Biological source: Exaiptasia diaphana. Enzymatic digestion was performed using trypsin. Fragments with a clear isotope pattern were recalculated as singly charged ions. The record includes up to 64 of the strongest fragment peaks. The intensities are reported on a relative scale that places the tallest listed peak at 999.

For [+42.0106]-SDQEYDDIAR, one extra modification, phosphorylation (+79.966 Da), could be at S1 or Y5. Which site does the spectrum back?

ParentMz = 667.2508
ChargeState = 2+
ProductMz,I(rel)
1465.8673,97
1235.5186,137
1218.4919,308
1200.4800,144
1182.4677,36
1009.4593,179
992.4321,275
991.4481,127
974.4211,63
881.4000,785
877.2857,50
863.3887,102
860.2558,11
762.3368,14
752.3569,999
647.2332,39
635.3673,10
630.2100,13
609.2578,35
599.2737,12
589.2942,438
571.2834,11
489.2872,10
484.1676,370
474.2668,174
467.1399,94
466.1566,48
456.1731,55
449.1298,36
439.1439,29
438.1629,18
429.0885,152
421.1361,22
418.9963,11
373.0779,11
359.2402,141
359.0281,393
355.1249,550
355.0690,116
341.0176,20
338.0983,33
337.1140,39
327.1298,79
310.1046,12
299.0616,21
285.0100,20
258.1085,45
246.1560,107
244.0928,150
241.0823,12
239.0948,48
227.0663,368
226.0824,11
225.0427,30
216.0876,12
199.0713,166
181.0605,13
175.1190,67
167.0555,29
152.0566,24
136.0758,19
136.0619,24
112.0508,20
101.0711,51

The residue carrying it is S1: [+42.0106]-S[+79.9663]DQEYDDIAR. The signal assigned to y_6 at 752.3569, y_7 at 881.4000 and y_8 at 1009.4593 is compatible with S1 and not with Y5.

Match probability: 0.99
Labelled peaks: 101.0711 imm Q | 136.0758 imm Y | 175.1190 y_1 | 227.0663 b_2-H3PO4 | 244.0928 internal-DQ | 246.1560 y_2 | 258.1085 internal-QE | 355.1249 b_3-H3PO4 | 359.2402 y_3 | 474.2668 y_4 | 484.1676 b_4-H3PO4 | 571.2834 y_5-H2O | 589.2942 y_5 | 647.2332 b_5-H3PO4 | 752.3569 y_6 | 863.3887 y_7-H2O | 877.2857 b_7-H3PO4 | 881.4000 y_7 | 991.4481 y_8-H2O | 992.4321 y_8-NH3 | 1009.4593 y_8